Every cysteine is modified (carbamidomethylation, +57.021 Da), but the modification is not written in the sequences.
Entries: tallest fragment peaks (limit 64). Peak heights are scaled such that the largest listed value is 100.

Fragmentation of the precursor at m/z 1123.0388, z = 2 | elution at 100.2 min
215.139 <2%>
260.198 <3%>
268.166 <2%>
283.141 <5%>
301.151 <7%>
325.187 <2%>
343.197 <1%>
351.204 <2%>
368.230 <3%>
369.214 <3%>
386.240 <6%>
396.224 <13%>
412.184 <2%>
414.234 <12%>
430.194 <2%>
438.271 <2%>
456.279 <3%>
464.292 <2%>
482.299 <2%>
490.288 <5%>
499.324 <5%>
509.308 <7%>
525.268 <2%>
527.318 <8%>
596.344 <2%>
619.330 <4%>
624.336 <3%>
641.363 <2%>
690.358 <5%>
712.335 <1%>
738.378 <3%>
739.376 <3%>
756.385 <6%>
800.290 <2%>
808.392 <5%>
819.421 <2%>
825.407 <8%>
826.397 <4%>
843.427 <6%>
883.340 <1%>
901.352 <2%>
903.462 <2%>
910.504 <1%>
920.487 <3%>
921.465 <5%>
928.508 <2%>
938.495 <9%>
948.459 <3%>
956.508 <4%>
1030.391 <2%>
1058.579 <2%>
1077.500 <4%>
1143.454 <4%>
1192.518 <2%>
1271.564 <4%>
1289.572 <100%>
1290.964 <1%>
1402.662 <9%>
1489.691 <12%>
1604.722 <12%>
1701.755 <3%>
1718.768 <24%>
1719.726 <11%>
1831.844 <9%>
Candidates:
- AGATLLNDSIPDEEEAETELK (firm)
Modified residues: none
Monoisotopic mass: 2244.0645 Da
Precursor error: -0.7 ppm
Matched intensity: 82%
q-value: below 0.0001
Precursor neutral mass: 2244.063 Da
Order taken from the database: A1-T4, T18-E19, L20-K21
Assigned peaks: 215.139 is internal TL | 260.198 is y2 | 283.141 is b4-H2O | 301.151 is b4 | 343.197 is internal GATL | 386.240 is a5 | 396.224 is b5-H2O | 414.234 is b5 | 430.194 is internal LNDS | 490.288 is y4 | 499.324 is a6 | 509.308 is b6-H2O | 527.318 is b6 | 619.330 is y5 | 624.336 is b7-NH3 | 641.363 is b7 | 690.358 is y6 | 738.378 is b8-H2O | 739.376 is b8-NH3 | 756.385 is b8 | 819.421 is y7 | 825.407 is b9-H2O | 826.397 is b9-NH3 | 843.427 is b9 | 928.508 is a10 | 938.495 is b10-H2O | 948.459 is y8 | 956.508 is b10 | 1077.500 is y9 | 1192.518 is y10 | 1271.564 is y11-H2O | 1289.572 is y11 | 1402.662 is y12 | 1489.691 is y13 | 1604.722 is y14 | 1701.755 is y15-NH3 | 1718.768 is y15 | 1831.844 is y16

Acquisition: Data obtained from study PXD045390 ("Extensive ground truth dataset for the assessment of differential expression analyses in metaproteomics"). The protein sample was treated with trypsin for digestion. Fragmentation: HCD; instrument: Orbitrap Exploris 480.